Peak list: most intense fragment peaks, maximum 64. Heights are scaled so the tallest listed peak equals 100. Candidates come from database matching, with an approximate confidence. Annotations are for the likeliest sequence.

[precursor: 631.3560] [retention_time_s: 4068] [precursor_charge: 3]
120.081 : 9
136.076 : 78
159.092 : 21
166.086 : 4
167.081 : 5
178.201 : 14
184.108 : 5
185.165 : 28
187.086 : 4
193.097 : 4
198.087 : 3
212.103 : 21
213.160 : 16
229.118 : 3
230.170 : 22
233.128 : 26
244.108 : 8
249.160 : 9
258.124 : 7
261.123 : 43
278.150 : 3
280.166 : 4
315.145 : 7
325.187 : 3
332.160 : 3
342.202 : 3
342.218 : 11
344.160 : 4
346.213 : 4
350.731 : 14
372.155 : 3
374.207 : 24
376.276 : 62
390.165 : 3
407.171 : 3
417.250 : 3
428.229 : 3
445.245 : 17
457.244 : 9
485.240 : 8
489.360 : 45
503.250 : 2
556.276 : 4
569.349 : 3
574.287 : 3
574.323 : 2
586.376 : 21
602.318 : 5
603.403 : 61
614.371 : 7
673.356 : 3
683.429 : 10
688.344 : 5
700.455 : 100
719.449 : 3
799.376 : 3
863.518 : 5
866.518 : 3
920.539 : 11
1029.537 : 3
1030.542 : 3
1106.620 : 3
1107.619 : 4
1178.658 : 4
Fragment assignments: 376.28: y1; 489.36: y2; 603.40: y3; 700.46: y4; 350.73: y4²⁺; 863.52: y5; 920.54: y6; 1106.62: y7; 213.16: b2; 342.20: b3; 602.32: b5; 1029.54: b9; 586.38: y3-NH3; 683.43: y4-NH3; 342.22: y4-NH3²⁺; 185.17: a2; 574.32: a5; 184.11: int. PN-CO; 212.10: int. PN; 229.12: int. VE; 233.13: int. PY-CO; 244.11: int. WG; 258.12: int. AW; 261.12: int. PY; 315.15: int. AWG; 325.19: int. PNL; 372.16: int. EPY-H2O; 374.21: int. PYI; 390.17: int. EPY; 407.17: int. WGY; 428.23: int. IAWG; 445.25: int. PYIA; 503.25: int. EPYI; 688.34: int. PYIAWG; 136.08: imm. Y; 159.09: imm. W; 230.17: whole tag; 1030.54: b9 M+1; 1107.62: y7 M+1
Best match: IVEPYIAWGYPNLK[+229.1629] (99%)
Chemical formula: C90[13C]4H139N18[15N]O22
Mass error: +0.8 ppm
Observed mass: 1891.046 Da

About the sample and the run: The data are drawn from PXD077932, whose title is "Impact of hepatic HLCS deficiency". Sample: Mus musculus. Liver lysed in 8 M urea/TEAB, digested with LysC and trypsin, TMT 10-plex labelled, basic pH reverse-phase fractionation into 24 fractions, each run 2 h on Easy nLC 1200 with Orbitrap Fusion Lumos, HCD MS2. Sample details: run type: fraction series; material: liver; genotype: Hlcs floxed; time: 24 h fasted; tmt mix: eGFP-injected control and iCre-injected Hlcs liver knockout; fraction: 9. Peptides were generated by digestion with trypsin. Precursors were fragmented using HCD; instrument: Orbitrap Fusion Lumos.